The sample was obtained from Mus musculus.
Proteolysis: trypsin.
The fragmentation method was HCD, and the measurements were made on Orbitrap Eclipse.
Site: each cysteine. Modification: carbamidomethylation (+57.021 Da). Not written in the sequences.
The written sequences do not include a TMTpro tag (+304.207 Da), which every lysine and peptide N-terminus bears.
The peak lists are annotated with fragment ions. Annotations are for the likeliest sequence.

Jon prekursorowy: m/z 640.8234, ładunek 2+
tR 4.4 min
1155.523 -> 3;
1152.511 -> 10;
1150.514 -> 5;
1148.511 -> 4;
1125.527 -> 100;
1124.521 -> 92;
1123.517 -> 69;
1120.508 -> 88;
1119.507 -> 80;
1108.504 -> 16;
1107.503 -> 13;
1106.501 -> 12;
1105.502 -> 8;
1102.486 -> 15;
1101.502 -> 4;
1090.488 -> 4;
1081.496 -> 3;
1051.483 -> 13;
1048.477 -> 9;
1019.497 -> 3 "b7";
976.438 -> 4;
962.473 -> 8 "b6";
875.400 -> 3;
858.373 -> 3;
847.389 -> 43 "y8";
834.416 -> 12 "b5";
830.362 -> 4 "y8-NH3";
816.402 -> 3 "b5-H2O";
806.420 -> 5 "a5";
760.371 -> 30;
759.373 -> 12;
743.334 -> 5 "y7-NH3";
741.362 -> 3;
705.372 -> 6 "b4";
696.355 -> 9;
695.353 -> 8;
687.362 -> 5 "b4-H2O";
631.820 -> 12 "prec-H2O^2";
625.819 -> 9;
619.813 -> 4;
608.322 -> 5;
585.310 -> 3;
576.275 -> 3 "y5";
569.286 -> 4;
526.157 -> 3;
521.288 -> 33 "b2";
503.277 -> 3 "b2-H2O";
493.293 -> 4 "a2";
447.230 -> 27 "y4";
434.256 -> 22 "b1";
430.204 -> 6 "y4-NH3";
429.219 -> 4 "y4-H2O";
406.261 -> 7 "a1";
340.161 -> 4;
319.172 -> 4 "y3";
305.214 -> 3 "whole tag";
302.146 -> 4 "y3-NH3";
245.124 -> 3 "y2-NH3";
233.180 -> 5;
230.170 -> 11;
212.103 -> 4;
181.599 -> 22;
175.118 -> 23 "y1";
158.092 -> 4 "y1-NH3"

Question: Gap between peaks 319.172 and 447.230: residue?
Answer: Gap of 128.058 observed, consistent with residue mass 128.059 for glutamine (Q).

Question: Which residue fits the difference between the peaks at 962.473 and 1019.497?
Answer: A gap of 57.024 fits glycine (G), residue mass 57.021.

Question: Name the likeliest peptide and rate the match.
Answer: ESPSEQGSR [high]
Probably mixed in: TDSSPNQAR, 2+, precursor 640.33. Ions: y5 585.310 | b3 608.322 | b4 695.353 | y7 759.373